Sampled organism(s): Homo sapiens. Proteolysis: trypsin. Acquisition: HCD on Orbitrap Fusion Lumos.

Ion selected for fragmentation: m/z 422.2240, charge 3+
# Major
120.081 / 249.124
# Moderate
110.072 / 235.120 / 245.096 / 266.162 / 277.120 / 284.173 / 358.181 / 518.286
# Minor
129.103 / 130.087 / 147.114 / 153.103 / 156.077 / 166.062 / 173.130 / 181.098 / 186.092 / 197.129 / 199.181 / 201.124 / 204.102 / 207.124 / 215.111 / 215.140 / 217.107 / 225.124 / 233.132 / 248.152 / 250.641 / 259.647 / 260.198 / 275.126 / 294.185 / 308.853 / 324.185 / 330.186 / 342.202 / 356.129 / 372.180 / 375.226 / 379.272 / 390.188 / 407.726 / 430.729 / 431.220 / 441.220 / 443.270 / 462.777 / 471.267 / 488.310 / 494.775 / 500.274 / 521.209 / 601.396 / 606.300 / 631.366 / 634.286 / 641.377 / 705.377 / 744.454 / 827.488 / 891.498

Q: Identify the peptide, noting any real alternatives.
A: FEPM(+15.99)LIPHHK (confident, 99%)

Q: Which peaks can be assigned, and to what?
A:
mz,ion
147.114,y1
284.173,y2
518.286,y4
259.647,y4 2+
631.366,y5
744.454,y6
891.498,y7
494.775,y8 2+
330.186,y8 3+
277.120,b2
521.209,b4
129.103,y1-H2O
130.087,y1-NH3
266.162,y2-H2O
500.274,y4-H2O
827.488,y7-CH4SO
462.777,y8-CH4SO 2+
249.124,a2
207.124,internal-PH-CO
235.120,internal-PH
245.096,internal-PM(+15.99)
275.126,internal-HH
358.181,internal-PM(+15.99)L
372.180,internal-PHH
471.267,internal-PM(+15.99)LI
705.377,internal-PM(+15.99)LIPH
110.072,immonium H
120.081,immonium F